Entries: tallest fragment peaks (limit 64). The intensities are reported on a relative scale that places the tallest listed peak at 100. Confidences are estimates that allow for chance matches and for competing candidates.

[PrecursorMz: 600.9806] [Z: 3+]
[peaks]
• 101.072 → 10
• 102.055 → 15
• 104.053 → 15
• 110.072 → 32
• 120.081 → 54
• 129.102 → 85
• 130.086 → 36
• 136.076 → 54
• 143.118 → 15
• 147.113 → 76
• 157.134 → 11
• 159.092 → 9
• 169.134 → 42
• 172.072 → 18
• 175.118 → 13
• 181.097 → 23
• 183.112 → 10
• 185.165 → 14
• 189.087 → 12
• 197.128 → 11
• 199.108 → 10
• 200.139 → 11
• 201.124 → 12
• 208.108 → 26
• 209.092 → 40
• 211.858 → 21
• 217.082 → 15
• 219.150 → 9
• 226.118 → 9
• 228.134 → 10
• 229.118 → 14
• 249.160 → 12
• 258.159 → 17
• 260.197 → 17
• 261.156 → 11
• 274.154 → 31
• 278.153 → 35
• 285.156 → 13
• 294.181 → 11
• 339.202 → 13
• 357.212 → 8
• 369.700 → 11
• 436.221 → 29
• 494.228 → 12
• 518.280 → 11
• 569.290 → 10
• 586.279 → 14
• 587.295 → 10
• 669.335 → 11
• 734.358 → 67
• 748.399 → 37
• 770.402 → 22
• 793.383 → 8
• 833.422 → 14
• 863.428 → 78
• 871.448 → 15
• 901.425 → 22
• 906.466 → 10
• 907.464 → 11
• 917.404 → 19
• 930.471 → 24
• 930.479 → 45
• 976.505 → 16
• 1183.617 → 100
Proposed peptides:
- NGIKLDETPVSEEELK | 0.99
PTMs: none
Formula: C77H129N19O30
Monoisotopic mass: 1799.9153 Da
Error: +2.6 ppm
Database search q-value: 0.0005
Source protein: D-alanine aminotransferase (dat, O07597)
Taxon: Bacillus subtilis
Measured neutral mass: 1799.920 Da
Peak annotations: {"y1-H2O": 129.102, "y1": 147.113, "y6": 734.358, "y8": 930.479, "y1-NH3": 130.086, "b7": 770.402, "b2": 172.072, "y2": 260.197, "b8": 871.448, "immonium E": 102.055, "y7": 833.422, "b3": 285.156, "y4": 518.280, "b11-NH3++": 569.290, "internal KLD": 357.212}

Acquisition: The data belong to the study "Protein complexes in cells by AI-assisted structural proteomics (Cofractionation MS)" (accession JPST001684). Sample from Bacillus subtilis subsp. subtilis str. 168. Conditions of this sample: strain: 168. Protease: trypsin. Which instrument? Q Exactive.